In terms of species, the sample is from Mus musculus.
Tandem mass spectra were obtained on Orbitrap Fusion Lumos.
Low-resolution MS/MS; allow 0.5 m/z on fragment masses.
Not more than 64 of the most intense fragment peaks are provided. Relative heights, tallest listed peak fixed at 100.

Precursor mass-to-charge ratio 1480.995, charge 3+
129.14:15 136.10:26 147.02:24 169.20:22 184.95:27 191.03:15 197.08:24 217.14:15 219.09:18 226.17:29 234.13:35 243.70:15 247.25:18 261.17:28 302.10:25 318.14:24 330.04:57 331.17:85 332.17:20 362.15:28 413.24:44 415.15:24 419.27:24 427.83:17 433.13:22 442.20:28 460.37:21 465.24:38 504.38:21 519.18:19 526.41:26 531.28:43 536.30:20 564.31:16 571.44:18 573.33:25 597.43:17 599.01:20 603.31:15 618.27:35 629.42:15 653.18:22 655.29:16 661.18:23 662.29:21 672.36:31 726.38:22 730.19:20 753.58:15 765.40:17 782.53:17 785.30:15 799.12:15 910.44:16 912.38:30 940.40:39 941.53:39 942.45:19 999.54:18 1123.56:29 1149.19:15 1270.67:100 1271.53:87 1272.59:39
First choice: none found
Measured neutral mass: 4439.963 Da